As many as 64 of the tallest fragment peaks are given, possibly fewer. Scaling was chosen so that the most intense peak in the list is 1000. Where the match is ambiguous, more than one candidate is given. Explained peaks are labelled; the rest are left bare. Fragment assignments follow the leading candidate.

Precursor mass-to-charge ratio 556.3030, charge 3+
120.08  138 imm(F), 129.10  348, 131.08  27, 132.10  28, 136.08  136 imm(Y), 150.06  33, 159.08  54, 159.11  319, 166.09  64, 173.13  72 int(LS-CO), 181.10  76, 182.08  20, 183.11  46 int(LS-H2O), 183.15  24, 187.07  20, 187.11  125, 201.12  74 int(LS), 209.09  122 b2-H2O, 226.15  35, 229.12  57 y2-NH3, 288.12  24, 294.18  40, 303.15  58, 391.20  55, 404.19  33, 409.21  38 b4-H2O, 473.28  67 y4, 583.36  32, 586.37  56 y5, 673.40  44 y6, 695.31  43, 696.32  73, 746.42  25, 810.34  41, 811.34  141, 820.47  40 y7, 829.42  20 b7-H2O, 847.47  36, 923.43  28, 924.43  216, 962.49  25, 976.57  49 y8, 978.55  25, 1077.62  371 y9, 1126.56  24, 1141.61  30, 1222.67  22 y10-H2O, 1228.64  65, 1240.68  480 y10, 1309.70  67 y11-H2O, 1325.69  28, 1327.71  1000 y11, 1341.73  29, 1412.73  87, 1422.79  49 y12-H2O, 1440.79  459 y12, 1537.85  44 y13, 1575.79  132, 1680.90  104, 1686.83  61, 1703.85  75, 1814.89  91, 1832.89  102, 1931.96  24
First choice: EPLSYTRFSLARQV
Estimated confidence: 99%
Modified residues: none; Mass error: +2.0 ppm; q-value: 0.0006; Protein match: Transferrin receptor protein 1 (TFRC, P02786); Protein positions: 16-29; Protein's organism: Homo sapiens; Neutral mass: 1665.887 Da
Another precursor seems to contribute: SVIDYQTHF/2 at m/z 555.27, with y1 166.09, b2 187.11, y2 303.15, y3 404.19, y5 695.31, y6 810.34, y7 923.43

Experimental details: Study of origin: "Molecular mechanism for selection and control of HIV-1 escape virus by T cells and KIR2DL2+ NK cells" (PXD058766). Species listed for the study: Homo sapiens and Human immunodeficiency virus 1. The study examines how HLA-C*12:02-restricted CD8+ T cells select an HIV-1 Pol escape mutant (PolV472A) and how KIR2DL2+ NK cells recognise cells infected with it. HLA class I immunopeptidomes were profiled from CD4.221-C*12:02 cells infected with wild-type NL4-3 or the PolV472A mutant virus, each sample split into odd and even HPLC fraction pools. Sample conditions: strain: CD4.221-C*12:02; material: B lymphoblastoid cells; treatment: HIV-1 NL4-3 PolV472A infection; genotype: virus Pol V472A mutant; time: 3 days post infection; extract: HLA class I peptides (W6/32 immunoprecipitation); fraction: even fraction pool. A protease was not used on the sample before the peptides were measured. Acquisition was done on Q Exactive HF.